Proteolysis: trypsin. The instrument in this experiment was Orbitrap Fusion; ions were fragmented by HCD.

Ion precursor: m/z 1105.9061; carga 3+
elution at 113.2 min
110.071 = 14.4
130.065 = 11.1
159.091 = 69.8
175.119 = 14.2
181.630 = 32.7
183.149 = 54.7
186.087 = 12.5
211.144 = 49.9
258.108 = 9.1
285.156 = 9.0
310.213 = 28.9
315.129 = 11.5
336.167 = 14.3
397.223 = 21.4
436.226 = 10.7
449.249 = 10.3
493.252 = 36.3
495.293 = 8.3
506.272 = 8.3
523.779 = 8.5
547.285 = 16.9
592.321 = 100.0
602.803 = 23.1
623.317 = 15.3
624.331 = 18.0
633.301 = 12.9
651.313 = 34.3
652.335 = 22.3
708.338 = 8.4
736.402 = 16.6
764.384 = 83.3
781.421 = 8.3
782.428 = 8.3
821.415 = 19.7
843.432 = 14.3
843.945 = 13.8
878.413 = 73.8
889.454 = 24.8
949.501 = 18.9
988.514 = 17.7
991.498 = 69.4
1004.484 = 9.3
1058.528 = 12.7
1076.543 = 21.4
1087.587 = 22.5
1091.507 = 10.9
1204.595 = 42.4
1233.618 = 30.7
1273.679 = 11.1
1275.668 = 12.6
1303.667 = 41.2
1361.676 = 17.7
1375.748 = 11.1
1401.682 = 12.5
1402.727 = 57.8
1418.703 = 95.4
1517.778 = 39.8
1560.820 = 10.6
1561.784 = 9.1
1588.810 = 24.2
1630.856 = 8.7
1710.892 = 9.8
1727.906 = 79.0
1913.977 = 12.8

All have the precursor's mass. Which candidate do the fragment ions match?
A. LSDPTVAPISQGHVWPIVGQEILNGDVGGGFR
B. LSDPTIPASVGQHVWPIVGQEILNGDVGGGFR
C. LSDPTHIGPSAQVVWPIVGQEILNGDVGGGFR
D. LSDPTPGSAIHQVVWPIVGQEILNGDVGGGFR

It is C, LSDPTHIGPSAQVVWPIVGQEILNGDVGGGFR. The number of matched b and y ions is 20 for A, 19 for B, 25 for C and 22 for D.

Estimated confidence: high, 99%
Peaks accounted for: immonium H = 110.071, immonium W = 159.091, y1 = 175.119, int. PI-CO = 183.149, int. GQ = 186.087, int. PI = 211.144, int. QE = 258.108, int. VGQ = 285.156, int. PIV = 310.213, int. GQE = 315.129, int. PTH = 336.167, int. WPI = 397.223, y4 = 436.226, int. PTHI = 449.249, y5 = 493.252, int. PIVGQ = 495.293, int. PTHIG = 506.272, y6 = 592.321, b12 2+ = 602.803, a6 = 623.317, int. PIVGQE = 624.331, b6-H2O = 633.301, b6 = 651.313, b13 2+ = 652.335, a7 = 736.402, b7 = 764.384, b8 = 821.415, b16 2+ = 843.432, y9 = 878.413, b18 2+ = 949.501, y10 = 991.498, b11-H2O = 1058.528, b11 = 1076.543, b12 = 1204.595, y12 = 1233.618, a13 = 1275.668, b13 = 1303.667, y13 = 1361.676, y14-NH3 = 1401.682, b14 = 1402.727, y14 = 1418.703, y15 = 1517.778, a15 = 1560.820, b15 = 1588.810, y16 = 1630.856, y17-NH3 = 1710.892, y17 = 1727.906, y18 = 1913.977